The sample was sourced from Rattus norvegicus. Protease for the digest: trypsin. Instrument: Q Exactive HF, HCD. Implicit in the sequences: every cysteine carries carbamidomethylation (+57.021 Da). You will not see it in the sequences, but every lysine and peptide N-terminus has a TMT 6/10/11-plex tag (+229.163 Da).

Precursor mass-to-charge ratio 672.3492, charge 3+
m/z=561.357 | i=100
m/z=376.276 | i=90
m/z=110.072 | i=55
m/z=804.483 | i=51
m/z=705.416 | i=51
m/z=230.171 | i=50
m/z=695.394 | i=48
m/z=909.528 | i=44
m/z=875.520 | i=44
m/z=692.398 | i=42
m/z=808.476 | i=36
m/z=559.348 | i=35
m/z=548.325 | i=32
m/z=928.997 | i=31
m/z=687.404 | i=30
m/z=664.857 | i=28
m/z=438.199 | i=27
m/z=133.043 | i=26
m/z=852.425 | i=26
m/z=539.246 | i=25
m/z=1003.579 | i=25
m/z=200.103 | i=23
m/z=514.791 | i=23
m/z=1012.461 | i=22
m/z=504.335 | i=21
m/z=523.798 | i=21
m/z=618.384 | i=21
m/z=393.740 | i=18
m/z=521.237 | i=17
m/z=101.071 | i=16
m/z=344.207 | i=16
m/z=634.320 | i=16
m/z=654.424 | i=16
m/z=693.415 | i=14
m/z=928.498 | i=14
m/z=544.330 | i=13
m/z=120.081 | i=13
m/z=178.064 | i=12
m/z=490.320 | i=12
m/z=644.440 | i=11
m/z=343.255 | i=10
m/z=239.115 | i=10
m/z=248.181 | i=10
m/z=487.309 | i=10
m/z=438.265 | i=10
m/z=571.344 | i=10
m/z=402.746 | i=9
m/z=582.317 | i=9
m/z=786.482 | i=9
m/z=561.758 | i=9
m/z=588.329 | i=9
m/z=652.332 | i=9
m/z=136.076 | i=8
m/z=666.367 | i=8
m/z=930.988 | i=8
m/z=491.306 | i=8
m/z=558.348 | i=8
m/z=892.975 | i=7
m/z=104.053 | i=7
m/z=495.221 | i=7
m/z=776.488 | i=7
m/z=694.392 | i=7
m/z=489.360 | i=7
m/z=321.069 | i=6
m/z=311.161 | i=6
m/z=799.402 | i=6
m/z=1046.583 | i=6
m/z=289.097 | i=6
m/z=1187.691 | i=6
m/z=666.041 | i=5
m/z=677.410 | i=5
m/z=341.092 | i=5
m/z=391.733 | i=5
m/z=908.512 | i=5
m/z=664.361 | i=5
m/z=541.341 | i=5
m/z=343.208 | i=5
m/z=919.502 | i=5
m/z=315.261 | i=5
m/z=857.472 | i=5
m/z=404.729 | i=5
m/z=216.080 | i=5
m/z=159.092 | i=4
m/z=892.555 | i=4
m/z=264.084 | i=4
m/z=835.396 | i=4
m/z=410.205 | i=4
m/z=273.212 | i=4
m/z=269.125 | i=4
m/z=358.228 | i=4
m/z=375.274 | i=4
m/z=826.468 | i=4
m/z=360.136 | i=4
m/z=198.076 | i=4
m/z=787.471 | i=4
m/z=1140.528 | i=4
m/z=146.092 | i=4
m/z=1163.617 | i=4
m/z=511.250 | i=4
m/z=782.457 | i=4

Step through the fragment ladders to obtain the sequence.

The 3+ precursor at m/z 672.3492 corresponds to a neutral mass of 2014.026 Da.

Here is the y series, read from the C-terminus and starting from water plus a proton (19.018):
y1 376.276: +357.258 = K(+229.16)
y2 504.335: +128.059 = Q
y3 561.357: +57.022 = G
y4 692.398: +131.041 = M
y5 852.425: +160.027 = C(+57.02)
y6 1012.461: +160.036 = C(+57.02)
y7 1140.528: +128.067 = Q
Last y ion to MH+: 874.51 = an unread stretch

b ladder as read from the N-terminus, with a proton (1.007) as the base:
b1 343.255: +342.248 = L/I with the terminal +229.16
b2 490.320: +147.065 = F
b3 618.384: +128.064 = Q
b4 705.416: +87.032 = S
b5 804.483: +99.067 = V
b6 875.520: +71.037 = A
b7 1003.579: +128.059 = Q
b8 1163.617: +160.038 = C(+57.02)

Spectrum assigned to LFQSVAQCCMGQK (calc. 2014.020 Da). The masses do not tell L from I, so that choice is not read from the ladders.

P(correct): 99%
What each peak is: y1 376.276, y2 504.335, y3 561.357, y4 692.398, y5 852.425, y6 1012.461, y7 1140.528, b1 343.255, b2 490.320, b3 618.384, b4 705.416, b5 804.483, b6 875.520, b7 1003.579, b8 1163.617, y2-NH3 487.309, y3-NH3 544.330, y5-NH3 835.396, b4-H2O 687.404, a1 315.261, a5 776.488, AQC internal 360.136, Imm-Q 101.071, Imm-M 104.053, Imm-F 120.081, Imm-C(cam) 133.043, cleaved tag 230.171